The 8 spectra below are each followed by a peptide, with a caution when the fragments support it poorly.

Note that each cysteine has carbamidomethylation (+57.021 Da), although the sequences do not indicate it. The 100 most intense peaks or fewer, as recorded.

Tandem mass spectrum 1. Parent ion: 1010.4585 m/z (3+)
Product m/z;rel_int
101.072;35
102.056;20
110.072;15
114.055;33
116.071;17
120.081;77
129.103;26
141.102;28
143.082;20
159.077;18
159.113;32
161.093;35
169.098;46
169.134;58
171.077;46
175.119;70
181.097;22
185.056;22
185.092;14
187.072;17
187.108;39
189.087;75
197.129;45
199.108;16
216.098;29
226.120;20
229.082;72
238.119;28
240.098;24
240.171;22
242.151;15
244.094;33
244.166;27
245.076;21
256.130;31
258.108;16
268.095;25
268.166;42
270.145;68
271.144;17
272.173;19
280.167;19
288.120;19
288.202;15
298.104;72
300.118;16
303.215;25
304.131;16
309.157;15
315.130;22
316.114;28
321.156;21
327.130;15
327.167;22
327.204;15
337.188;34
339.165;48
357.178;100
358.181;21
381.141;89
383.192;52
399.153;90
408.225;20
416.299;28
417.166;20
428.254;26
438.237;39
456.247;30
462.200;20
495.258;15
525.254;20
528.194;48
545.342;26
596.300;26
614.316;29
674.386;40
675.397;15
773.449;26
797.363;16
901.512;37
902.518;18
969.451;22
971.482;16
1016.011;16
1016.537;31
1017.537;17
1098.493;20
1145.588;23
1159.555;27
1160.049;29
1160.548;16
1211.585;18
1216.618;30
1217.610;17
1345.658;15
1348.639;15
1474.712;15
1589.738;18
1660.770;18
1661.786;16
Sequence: TSVS[Phospho]VGTPVADQFADEEAEDQVEELRK
Assignment confidence: 45%
Other candidates: TSVSVGT[Phospho]PVADQFADEEAEDQVEELRK, probability 40%; TS[Phospho]VSVGTPVADQFADEEAEDQVEELRK, probability 10%
Neutral mass: 3028.354 Da
Peak assignments (top candidate): 101.072 imm Q; 102.056 imm E; 120.081 imm F; 129.103 y1-18; 161.093 a2; 171.077 b2-18; 189.087 b2; 238.119 int(GTP-18); 256.130 int(GTP); 268.166 int(PVA); 270.145 b3-18; 271.144 b3-18 isotope; 298.104 int(ADE-18); 303.215 y2; 315.130 int(ADQ); 316.114 int(ADE); 357.178 b4-98; 358.181 b4-98 isotope; 383.192 int(PVAD); 416.299 y3; 456.247 b5-98; 462.200 int(ADQF); 545.342 y4; 614.316 b7-98; 674.386 y5; 675.397 y5 isotope; 773.449 y6; 901.512 y7; 902.518 y7 isotope; 1016.537 y8; 1017.537 y8 isotope; 1145.588 y9; 1159.555 y20^2; 1160.049 y20^2 isotope; 1160.548 y20^2 2nd isotope; 1216.618 y10; 1217.610 y10 isotope; 1345.658 y11; 1474.712 y12; 1589.738 y13; 1660.770 y14; 1661.786 y14 isotope

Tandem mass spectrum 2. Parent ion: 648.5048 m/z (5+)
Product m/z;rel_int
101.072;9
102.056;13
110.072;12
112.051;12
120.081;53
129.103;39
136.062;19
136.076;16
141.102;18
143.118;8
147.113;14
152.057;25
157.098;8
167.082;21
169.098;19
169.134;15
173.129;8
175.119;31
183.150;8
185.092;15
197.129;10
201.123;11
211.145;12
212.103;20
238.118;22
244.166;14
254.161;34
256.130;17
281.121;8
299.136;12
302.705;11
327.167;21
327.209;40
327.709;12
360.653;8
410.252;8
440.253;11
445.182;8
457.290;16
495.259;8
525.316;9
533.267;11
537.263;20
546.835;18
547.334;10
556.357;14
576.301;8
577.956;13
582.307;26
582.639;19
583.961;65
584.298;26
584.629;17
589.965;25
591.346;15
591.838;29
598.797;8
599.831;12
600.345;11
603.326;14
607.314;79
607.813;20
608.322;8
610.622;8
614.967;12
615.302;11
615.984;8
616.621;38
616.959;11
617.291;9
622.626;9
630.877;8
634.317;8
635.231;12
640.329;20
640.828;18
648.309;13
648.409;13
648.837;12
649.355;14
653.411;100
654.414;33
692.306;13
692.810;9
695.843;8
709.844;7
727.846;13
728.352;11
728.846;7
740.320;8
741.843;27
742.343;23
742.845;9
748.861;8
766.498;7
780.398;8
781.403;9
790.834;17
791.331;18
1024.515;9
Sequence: no peptide assigned
Neutral mass: 3237.488 Da

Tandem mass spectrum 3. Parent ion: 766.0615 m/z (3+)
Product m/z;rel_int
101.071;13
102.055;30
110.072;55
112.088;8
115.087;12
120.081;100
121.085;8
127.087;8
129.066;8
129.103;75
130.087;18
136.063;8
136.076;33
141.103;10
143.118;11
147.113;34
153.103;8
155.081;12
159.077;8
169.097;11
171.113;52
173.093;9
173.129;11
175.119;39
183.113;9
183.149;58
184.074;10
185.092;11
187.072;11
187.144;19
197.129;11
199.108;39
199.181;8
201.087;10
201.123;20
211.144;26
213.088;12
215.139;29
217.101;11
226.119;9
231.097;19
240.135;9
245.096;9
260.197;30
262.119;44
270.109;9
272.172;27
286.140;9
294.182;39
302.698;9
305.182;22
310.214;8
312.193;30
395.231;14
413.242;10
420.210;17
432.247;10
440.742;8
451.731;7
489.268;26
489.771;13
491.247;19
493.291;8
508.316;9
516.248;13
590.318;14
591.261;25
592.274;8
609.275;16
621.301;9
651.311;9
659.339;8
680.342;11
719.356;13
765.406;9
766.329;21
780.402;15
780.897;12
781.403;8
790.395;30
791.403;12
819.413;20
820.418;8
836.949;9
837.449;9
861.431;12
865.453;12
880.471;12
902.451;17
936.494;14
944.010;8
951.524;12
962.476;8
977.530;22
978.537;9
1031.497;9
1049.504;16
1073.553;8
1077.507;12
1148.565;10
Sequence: TPITLLSLGTQHANIS[Phospho]HGDLK
Assignment confidence: 99%
Theoretical neutral mass: 2295.1624 Da
Neutral mass: 2295.163 Da
Peak assignments: 101.071 imm Q; 110.072 imm H; 129.103 y1-18; 130.087 y1-17; 147.113 y1; 171.113 a2; 199.108 b2; 260.197 y2; 286.140 int(GDL); 294.182 b3-18; 312.193 b3; 395.231 b4-18; 413.242 b4; 432.247 y4; 508.316 b5-18; 680.342 y13-98^2; 780.402 y15-98^2; 780.897 y15-98^2 isotope; 781.403 y15-98^2 2nd isotope; 836.949 y16-98^2; 837.449 y16-98^2 isotope; 865.453 y8-98; 936.494 y9-98; 944.010 y18-98^2; 1073.553 y10-98

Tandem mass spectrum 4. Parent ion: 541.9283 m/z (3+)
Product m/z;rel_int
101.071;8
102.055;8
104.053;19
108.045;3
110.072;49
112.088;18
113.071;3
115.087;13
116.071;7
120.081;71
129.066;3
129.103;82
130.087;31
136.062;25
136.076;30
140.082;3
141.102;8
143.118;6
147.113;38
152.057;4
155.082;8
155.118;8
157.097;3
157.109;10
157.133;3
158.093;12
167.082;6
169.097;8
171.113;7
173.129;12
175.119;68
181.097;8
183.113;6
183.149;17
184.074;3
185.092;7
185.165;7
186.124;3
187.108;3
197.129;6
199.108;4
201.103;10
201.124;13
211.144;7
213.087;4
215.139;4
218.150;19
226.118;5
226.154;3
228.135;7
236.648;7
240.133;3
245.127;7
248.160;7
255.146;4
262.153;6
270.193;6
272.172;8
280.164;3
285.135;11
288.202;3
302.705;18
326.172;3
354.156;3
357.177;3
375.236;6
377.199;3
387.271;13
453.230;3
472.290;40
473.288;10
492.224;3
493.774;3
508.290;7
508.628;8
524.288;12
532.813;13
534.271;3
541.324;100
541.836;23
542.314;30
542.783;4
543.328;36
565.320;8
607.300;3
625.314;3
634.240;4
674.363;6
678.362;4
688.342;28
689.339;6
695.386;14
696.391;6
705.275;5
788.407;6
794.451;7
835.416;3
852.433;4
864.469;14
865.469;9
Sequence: HFS[Phospho]VTALNMAPISR
Assignment confidence: 80%
Other candidates: HFSVT[Phospho]ALNMAPISR, probability 20%
Neutral mass: 1622.763 Da
Peak assignments (top candidate): 104.053 imm M; 110.072 imm H; 112.088 imm R-17; 120.081 imm F; 157.109 y1-18; 158.093 y1-17; 175.119 y1; 228.135 y4-17^2; 236.648 y4^2; 245.127 y2-17; 262.153 y2; 272.172 y5^2; 285.135 b2; 354.156 b3-98; 375.236 y3; 453.230 b4-98; 472.290 y4; 473.288 y4 isotope; 625.314 b6-98; 634.240 b5-18; 674.363 y6; 705.275 b6-18; 788.407 y7; 852.433 b8-98

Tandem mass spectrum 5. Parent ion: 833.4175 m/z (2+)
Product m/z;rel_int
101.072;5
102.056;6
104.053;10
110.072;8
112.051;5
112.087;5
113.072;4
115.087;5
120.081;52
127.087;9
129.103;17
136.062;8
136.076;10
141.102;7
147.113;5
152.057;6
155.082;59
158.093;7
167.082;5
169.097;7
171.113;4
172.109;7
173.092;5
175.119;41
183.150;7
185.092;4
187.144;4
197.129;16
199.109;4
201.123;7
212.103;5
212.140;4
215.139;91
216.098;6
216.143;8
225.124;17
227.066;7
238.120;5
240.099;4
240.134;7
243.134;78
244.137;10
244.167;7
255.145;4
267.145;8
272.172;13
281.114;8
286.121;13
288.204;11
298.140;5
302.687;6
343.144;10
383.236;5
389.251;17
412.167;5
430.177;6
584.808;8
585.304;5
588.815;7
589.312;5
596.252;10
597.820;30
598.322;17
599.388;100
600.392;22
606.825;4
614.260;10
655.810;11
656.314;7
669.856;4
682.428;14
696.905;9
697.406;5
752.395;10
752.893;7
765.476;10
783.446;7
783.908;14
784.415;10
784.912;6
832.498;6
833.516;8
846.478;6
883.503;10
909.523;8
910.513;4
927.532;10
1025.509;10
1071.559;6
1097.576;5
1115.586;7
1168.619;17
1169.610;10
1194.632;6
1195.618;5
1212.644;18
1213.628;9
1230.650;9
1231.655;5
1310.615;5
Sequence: ELIPGMGSTT[Phospho]PITIR
Assignment confidence: 90%
Other candidates: ELIPGMGS[Phospho]TTPITIR, probability 5%
Theoretical neutral mass: 1664.8209 Da
Neutral mass: 1664.820 Da
Peak assignments (top candidate): 102.056 a1; 104.053 imm M; 112.087 imm R-17; 127.087 int(PG-28); 155.082 int(PG); 158.093 y1-17; 175.119 y1; 215.139 a2; 216.143 a2 isotope; 225.124 b2-18; 243.134 b2; 244.137 b2 isotope; 286.121 int(PGM); 288.204 y2; 343.144 int(PGMG); 389.251 y3; 430.177 int(PGMGS); 599.388 y5; 600.392 y5 isotope; 606.825 y12-98^2; 655.810 y12^2; 656.314 y12^2 isotope; 682.428 y6-98; 927.532 y9-98; 1025.509 y9; 1115.586 y11-98; 1212.644 y12-98; 1213.628 y12-98 isotope; 1310.615 y12

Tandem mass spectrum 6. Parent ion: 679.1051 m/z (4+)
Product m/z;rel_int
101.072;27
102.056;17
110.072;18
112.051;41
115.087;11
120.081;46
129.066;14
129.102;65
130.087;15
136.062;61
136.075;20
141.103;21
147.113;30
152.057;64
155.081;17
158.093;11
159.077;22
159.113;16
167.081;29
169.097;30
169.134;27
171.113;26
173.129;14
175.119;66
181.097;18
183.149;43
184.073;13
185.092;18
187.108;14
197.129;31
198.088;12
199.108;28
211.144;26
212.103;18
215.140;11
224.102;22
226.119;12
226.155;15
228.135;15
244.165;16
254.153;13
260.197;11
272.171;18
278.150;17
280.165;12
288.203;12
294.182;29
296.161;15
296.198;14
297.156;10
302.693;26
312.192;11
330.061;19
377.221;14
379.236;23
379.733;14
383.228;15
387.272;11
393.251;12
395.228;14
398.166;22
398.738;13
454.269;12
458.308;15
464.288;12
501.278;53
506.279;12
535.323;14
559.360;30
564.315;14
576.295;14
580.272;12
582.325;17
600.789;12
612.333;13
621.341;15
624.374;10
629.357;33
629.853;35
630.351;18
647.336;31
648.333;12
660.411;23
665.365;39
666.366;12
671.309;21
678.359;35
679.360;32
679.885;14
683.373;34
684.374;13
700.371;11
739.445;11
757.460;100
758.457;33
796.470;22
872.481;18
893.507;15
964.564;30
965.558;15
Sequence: none found
Neutral mass: 2712.391 Da

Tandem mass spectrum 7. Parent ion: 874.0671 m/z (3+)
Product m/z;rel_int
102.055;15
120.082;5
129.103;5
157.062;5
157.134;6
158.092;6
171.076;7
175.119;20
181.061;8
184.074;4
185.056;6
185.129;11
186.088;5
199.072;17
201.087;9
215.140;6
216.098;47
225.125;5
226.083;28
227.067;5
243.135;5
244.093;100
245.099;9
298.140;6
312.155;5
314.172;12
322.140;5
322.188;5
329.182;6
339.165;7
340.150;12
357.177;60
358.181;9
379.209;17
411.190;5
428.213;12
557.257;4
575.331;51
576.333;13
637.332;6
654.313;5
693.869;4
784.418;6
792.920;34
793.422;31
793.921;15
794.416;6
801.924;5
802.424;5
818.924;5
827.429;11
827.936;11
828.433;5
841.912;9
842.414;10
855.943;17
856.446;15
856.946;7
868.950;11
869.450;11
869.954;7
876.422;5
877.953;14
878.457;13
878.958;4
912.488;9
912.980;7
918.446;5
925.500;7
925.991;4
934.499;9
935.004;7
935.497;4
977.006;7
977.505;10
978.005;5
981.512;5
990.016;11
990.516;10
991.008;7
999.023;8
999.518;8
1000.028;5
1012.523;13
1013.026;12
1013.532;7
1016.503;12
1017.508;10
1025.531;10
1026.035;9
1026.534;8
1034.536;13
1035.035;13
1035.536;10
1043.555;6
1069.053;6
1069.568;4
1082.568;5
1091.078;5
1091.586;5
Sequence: NELAELTS[Phospho]PTLTRPGSMS[Phospho]PVGFR
Assignment confidence: 70%
Other candidates: NELAELTS[Phospho]PTLTRPGS[Phospho]MSPVGFR, probability 20%
Neutral mass: 2619.179 Da
Peak assignments (top candidate): 102.055 imm E; 120.082 imm F; 157.134 int(LA-28); 158.092 y1-17; 175.119 y1; 185.129 int(LA); 201.087 int(AE); 215.140 int(LT); 216.098 a2; 225.125 int(EL-18); 226.083 b2-18; 227.067 b2-17; 243.135 int(EL); 244.093 b2; 245.099 b2 isotope; 314.172 int(ELA); 322.188 y2; 329.182 a3; 339.165 b3-18; 340.150 b3-17; 357.177 b3; 358.181 b3 isotope; 379.209 y3; 411.190 b4-17; 428.213 b4; 557.257 b5; 575.331 y5; 576.333 y5 isotope; 637.332 y12-98^2; 693.869 y13-98^2; 792.920 y15-98^2; 793.422 y15-98^2 isotope; 793.921 y15-98^2 2nd isotope; 794.416 y15-98^2 3rd isotope; 841.912 y15^2; 842.414 y15^2 isotope; 876.422 y16-98^2; 1016.503 y10-98; 1017.508 y10-98 isotope

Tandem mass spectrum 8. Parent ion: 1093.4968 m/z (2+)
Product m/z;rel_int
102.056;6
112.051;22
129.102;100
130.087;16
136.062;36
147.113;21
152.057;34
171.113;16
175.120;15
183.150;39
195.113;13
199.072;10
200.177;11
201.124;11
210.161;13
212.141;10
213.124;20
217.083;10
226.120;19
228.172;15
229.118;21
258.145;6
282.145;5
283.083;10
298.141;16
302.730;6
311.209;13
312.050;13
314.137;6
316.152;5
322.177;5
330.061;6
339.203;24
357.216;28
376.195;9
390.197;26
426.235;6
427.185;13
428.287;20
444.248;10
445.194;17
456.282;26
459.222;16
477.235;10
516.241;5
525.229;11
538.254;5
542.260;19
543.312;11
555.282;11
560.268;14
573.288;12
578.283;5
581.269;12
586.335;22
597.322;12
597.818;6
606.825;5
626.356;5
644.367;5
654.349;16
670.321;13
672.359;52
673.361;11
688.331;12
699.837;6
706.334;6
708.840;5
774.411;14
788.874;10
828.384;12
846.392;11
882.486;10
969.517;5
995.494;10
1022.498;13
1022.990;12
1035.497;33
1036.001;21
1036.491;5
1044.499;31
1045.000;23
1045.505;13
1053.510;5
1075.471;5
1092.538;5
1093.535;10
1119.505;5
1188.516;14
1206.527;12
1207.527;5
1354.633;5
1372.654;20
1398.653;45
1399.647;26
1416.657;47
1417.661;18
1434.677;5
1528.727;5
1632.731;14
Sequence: KVEVSEPLSGSESAGATS[Phospho]GGEK
Assignment confidence: 30%
Other candidates: KVEVSEPLSGS[Phospho]ESAGATSGGEK, probability 25%; KVEVSEPLSGSES[Phospho]AGATSGGEK, probability 20%; KVEVSEPLSGSESAGAT[Phospho]SGGEK, probability 10%
Neutral mass: 2184.979 Da
Peak assignments (top candidate): 102.056 imm E; 129.102 y1-18; 130.087 y1-17; 147.113 y1; 200.177 a2; 210.161 b2-18; 228.172 b2; 258.145 y2-18; 314.137 int(SEP); 316.152 y3-17; 339.203 b3-18; 357.216 b3; 390.197 y4; 428.287 a4; 445.194 int(EVSE); 456.282 b4; 459.222 y5-98; 543.312 b5; 560.268 y6-98; 644.367 a6; 654.349 b6-18; 672.359 b6; 673.361 b6 isotope; 688.331 y8-98; 708.840 y16-98^2; 846.392 y10-98; 882.486 b8; 969.517 b9; 1044.499 parent-98^2; 1045.000 parent-98^2 isotope; 1045.505 parent-98^2 2nd isotope; 1119.505 y13-98; 1206.527 y14-98; 1207.527 y14-98 isotope; 1416.657 y16-98; 1417.661 y16-98 isotope; 1528.727 b16; 1632.731 y18-98

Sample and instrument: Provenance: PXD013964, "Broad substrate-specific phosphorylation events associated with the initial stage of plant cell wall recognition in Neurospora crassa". This one is from Neurospora crassa. The study asks how Neurospora crassa changes protein phosphorylation in the first minutes after sensing plant cell wall-related sugars. Sucrose-grown wild-type mycelium was starved briefly, then shifted for 2 min to D-galacturonic acid plus L-rhamnose, D-glucose, D-xylose, cellobiose or glucomannodextrins, or kept for 1 h without carbon, with 4 biological replicates. Global proteome and IMAC-enriched phosphoproteome were measured label-free. Source instrument: Q Exactive.